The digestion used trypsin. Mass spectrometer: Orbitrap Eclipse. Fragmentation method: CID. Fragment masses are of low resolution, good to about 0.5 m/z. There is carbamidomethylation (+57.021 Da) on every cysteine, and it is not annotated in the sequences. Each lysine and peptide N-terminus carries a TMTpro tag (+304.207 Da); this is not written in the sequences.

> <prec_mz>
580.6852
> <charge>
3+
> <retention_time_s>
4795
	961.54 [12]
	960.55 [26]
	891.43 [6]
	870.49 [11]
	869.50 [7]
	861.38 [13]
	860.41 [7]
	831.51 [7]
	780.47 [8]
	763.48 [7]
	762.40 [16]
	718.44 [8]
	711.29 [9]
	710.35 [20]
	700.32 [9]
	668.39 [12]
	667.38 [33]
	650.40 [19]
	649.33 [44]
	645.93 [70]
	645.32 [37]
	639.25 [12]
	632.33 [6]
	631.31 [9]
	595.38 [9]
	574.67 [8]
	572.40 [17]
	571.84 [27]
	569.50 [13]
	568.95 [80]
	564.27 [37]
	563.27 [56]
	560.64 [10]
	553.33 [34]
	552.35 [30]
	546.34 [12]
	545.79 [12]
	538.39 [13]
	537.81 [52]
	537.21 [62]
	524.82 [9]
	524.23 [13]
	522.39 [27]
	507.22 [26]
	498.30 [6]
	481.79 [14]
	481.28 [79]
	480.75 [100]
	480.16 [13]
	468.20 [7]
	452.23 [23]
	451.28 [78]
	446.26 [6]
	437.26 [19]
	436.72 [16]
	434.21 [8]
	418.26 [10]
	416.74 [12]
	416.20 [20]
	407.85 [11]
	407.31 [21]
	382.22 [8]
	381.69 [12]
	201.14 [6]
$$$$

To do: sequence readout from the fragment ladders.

The precursor has m/z 580.6852 and charge 3+, which gives a neutral mass of 1739.034 Da.

y ions, from the C-terminus, starting at water plus a proton (19.018):
y1 451.28: +432.26 = K(+304.21)
y2 552.35: +101.07 = T
y3 667.38: +115.03 = D
y4 780.47: +113.09 = L/I
Subtract the last y ion from the whole peptide (MH+): 959.57 = an unread stretch

b ladder, starting at 1.007 for a proton, read from the N-terminus:
b 631.31: +630.30 = tentatively Y + Y, after taking off the terminal +304.21
b 718.44: +87.13 = S
b 831.51: +113.07 = L/I
b 960.55: +129.04 = E

From these steps alone: [630.30 Da]SLELDTK. L stands for leucine or isoleucine, which have the same mass.

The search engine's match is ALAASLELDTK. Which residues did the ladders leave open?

Gap 630.30 -> [+304.2071]-ALAA (630.403)
The peptide's calculated mass is 1739.033 Da.

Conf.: 99%
Peak assignments: 451.28 y1, 552.35 y2, 667.38 y3, 780.47 y4, 631.31 b4, 718.44 b5, 831.51 b6, 416.20 b6^2+, 960.55 b7, 480.75 b7^2+, 537.21 b8^2+, 645.32 b10^2+, 434.21 y1-NH3, 762.40 y4-H2O, 891.43 y5-H2O, 446.26 y5-H2O^2+, 407.31 b6-H2O^2+, 574.67 precursor-H2O^3+, 452.23 y1 isotope, 668.39 y3 isotope, 961.54 b7 isotope